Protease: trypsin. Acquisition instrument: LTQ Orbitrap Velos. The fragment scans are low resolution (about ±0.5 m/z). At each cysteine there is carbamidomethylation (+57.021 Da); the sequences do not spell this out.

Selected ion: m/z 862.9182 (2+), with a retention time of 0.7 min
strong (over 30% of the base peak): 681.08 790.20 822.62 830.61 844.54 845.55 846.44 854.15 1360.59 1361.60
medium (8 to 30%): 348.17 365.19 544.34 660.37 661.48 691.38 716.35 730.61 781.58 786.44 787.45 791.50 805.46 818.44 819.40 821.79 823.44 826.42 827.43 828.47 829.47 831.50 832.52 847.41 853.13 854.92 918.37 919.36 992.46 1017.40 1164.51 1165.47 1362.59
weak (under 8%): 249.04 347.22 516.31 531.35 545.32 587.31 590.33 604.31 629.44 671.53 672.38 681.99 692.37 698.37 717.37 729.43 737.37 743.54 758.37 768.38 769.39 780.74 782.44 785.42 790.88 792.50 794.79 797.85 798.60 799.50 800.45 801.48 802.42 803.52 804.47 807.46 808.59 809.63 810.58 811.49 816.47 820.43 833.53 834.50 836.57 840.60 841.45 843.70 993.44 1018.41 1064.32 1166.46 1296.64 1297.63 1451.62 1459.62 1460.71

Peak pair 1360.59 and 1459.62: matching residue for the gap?
The residue mass of valine (V) is 99.07, which matches the gap of 99.03.

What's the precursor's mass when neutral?
A neutral mass of 1723.822 Da follows from (m/z − 1.00728) × 2.

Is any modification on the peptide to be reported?
Yes, modified as follows: oxidation on M11.

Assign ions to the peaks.
mz,ion
854.15,p-H2O^2
1360.59,y12
1361.60,y12 isotope
681.08,y12^2
790.20,b14^2 or y14-H2O^2
918.37,y8
716.35,y6
348.17,b3-NH3
1164.51,y10
544.34,b5-NH3
365.19,b3
730.61,y13^2
1017.40,y9
919.36,y8 isotope
1165.47,y10 isotope
691.38,b6-NH3
992.46,b9-NH3
1018.41,y9 isotope
249.04,b2-NH3
347.22,b3-H2O
717.37,y6 isotope
1459.62,y13
545.32,b5-NH3 isotope
807.46,b7
692.37,b6-NH3 isotope
993.44,b9-NH3 isotope
587.31,y5
1460.71,y13 isotope
698.37,y6-H2O

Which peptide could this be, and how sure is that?
- QHVPVFVSDEM(+15.99)VGHK: confident, 99%

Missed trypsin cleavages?
No site was missed.

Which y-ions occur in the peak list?
y5, y6, y8, y9, y10, y12 and y13.

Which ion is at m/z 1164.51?
m/z 1164.51, ion y10, the last 10 residues (FVSDEMVGHK), charge 1+.

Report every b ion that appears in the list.
b3 and b7.